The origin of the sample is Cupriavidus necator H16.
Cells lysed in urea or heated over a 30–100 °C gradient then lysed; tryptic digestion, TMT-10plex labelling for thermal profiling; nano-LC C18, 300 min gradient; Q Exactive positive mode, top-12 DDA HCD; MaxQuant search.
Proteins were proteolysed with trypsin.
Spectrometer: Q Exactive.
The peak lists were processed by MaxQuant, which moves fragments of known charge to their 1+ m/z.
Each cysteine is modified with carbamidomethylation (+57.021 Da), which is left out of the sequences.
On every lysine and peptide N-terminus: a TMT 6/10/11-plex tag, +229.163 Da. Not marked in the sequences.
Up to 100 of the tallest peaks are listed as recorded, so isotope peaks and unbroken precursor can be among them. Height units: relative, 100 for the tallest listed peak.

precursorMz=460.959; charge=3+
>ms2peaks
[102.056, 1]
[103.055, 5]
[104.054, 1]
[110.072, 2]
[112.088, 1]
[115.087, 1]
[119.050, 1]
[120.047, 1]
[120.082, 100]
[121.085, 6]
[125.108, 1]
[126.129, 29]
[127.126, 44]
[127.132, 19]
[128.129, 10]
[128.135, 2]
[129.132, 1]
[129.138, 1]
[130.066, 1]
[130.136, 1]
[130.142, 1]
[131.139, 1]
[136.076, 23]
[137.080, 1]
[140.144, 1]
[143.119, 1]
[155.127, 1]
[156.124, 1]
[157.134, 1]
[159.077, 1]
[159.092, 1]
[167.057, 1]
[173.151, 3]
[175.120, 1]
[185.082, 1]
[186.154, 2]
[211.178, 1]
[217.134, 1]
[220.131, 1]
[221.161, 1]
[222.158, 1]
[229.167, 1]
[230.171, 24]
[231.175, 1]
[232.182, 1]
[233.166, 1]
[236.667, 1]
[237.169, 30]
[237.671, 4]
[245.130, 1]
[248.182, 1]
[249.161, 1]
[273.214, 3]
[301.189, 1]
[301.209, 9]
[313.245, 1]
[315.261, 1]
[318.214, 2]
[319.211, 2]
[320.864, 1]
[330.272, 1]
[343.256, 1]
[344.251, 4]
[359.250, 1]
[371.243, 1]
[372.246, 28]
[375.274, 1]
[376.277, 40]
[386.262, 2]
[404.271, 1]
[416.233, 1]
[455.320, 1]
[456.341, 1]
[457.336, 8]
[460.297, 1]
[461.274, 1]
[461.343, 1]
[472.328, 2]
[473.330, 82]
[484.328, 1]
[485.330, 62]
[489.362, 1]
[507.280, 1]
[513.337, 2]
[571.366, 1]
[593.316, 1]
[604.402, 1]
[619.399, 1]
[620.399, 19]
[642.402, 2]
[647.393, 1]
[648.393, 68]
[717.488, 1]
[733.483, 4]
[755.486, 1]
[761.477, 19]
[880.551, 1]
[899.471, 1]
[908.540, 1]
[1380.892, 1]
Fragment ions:
imm F: 120.082
imm F iso1: 121.085
reporter: 126.129
reporter: 127.126
reporter: 127.132
reporter: 128.129
reporter: 128.135
reporter: 129.132
reporter: 129.138
reporter: 130.136
reporter: 130.142
reporter: 131.139
imm Y: 136.076
imm Y iso1: 137.080
internal FP-CO: 217.134
tag ion: 230.171
tag ion iso1: 231.175
tag ion iso2: 232.182
y2 2+: 237.169
y2 2+ iso1: 237.671
internal FP: 245.130
a1: 273.214
b1: 301.209
a2: 344.251
y1-NH3: 359.250
b2: 372.246
y1: 376.277
y2-H2O: 455.320
a3: 457.336
internal ALYL: 461.274
y2: 473.330
b3: 485.330
y3: 620.399
b4: 648.393
y4: 733.483
b5: 761.477
a6: 880.551
b6: 908.540
Top candidate: AALYLFPK
Probability: 99%
Formula: C63[13C]8H111N11[15N]2O14
Theoretical neutral mass: 1379.8583 Da
Intensity explained: 92%
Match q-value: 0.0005
Organism: Cupriavidus necator
Neutral mass: 1379.855 Da